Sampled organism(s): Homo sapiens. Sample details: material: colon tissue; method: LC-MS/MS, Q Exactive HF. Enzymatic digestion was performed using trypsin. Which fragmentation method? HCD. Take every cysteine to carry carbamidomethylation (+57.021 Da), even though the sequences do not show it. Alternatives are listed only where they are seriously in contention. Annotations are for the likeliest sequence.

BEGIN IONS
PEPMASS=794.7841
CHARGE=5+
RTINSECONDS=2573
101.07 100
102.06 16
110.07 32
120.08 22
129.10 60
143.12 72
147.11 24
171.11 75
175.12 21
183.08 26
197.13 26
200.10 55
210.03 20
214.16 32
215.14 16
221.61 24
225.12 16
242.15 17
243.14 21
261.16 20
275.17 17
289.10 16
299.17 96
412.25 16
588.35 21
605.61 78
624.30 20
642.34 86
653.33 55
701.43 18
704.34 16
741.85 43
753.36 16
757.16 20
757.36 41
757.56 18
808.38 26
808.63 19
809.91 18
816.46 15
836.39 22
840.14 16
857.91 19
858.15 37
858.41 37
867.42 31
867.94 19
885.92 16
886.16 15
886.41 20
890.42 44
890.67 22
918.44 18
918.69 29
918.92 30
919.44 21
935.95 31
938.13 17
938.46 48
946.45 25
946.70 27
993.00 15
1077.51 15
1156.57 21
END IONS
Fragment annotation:
* 147.11 = y(1) +K
* 275.17 = y(3) +GA
* 588.35 = y(6) +ANK
* 701.43 = y(7) +I
* 816.46 = y(8) +D
* 753.36 = y(14)(2+)
* 809.91 = y(15)(2+) +I
* 867.42 = y(16)(2+) +D
* 935.95 = y(17)(2+) +H
* 624.30 = y(17)(3+)
* 1156.57 = y(21)(2+)
* 938.13 = y(25)(3+)
* 171.11 = b(2) +VA
* 299.17 = b(3) +Q
* 412.25 = b(4) +L
* 129.10 = y(1)-18
* 858.41 = y(16)-18(2+)
* 143.12 = a(2)
* 101.07 = imm Q
* 102.06 = imm E
* 110.07 = imm H
* 938.46 = y(25)(3+)+i
Ranked matches: {"VAQLEAQCQEPCKDTVQIHDITGKDCQDIANKGAK with an M+1 precursor": "fairly high"}
Mods: only the fixed ones; Bond coverage: 14 of 34; Protein match: Fibrinogen gamma chain (FGG, P02679); Neutral mass: 3968.884 Da (M+1 peak); Order taken from the database: V1-A2, E5-E10, P11-D14, T15-I18, T22-Q27, A30-K32, G33-A34